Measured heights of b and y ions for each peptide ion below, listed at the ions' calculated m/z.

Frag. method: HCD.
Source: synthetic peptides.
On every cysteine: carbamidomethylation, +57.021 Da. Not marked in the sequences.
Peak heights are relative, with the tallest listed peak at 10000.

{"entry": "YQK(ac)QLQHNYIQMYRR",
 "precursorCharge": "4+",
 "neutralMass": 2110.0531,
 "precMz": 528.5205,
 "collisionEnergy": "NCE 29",
 "data": [[175.12,500,"y1"],[292.13,1200,"b2"],[427.55,700,"y9+++"],[462.23,600,"b3"],[507.93,600,"y11+++"],[515.27,600,"y7++"],[550.62,600,"y12+++"],[572.29,2500,"y8++"],[590.29,500,"b4"],[607.32,10000,"y13+++"],[625.32,100,"y4"],[640.82,3301,"y9++"],[650.00,1600,"y14+++"],[703.38,100,"b5"],[704.85,1801,"y10++"],[743.88,200,"b11++"],[753.38,300,"y5"],[761.39,3101,"y11++"],[825.42,1400,"y12++"]]}

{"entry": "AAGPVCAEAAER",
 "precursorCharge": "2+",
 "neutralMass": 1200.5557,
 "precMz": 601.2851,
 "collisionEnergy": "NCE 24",
 "data": [[143.08,400,"b2"],[175.12,200,"y1"],[200.10,300,"b3"],[297.16,100,"b4"],[304.16,200,"y2"],[375.20,300,"y3"],[396.22,700,"b5"],[446.24,600,"y4"],[453.21,100,"y8++"],[501.74,4800,"y9++"],[530.25,10000,"y10++"],[556.25,500,"b6"],[565.77,1100,"y11++"],[575.28,800,"y5"],[627.29,200,"b7"],[646.32,1600,"y6"],[756.33,200,"b8"],[806.35,3401,"y7"],[827.37,100,"b9"],[905.41,600,"y8"],[1002.47,600,"y9"],[1059.49,800,"y10"]]}

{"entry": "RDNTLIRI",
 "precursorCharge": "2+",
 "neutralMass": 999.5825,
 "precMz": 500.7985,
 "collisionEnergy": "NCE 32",
 "data": [[132.10,1600,"y1"],[272.14,3601,"b2"],[288.20,800,"y2"],[300.66,700,"b5++"],[386.18,800,"b3"],[401.29,800,"y3"],[422.75,700,"y7++"],[435.25,8101,"b7++"],[487.23,3899,"b4"],[514.37,900,"y4"],[600.31,10000,"b5"],[615.42,1300,"y5"],[713.39,7700,"b6"],[729.46,4399,"y6"],[844.49,3201,"y7"]]}

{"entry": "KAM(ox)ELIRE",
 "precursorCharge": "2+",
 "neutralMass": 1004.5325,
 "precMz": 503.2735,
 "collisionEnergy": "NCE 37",
 "data": [[148.06,800,"y1"],[200.14,2000,"b2"],[304.16,2401,"y2"],[403.71,400,"y6++"],[417.25,3600,"y3"],[429.75,400,"b7++"],[476.22,400,"b4"],[530.33,9204,"y4"],[589.30,800,"b5"],[659.37,10000,"y5"],[702.39,800,"b6"],[806.41,5200,"y6"],[877.44,8402,"y7"]]}

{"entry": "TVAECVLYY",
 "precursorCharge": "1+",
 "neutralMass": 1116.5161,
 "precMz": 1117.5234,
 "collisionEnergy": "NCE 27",
 "data": [[201.12,1791,"b2"],[272.16,2239,"b3"],[345.14,1791,"y2"],[401.20,5073,"b4"],[458.23,746,"y3"],[557.30,298,"y4"],[561.23,7314,"b5"],[660.30,10000,"b6"],[717.33,597,"y5"],[773.39,5371,"b7"],[936.45,1791,"b8"]]}

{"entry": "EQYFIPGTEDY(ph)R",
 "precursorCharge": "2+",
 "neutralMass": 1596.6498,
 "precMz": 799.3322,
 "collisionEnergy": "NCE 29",
 "data": [[175.12,300,"y1"],[258.11,900,"b2"],[418.15,700,"y2"],[421.17,1100,"b3"],[459.17,500,"y7++"],[515.72,100,"y8++"],[568.24,800,"b4"],[681.32,300,"b5"],[820.29,500,"y6"],[917.34,10000,"y7"],[1030.42,800,"y8"],[1177.49,900,"y9"],[1340.56,700,"y10"]]}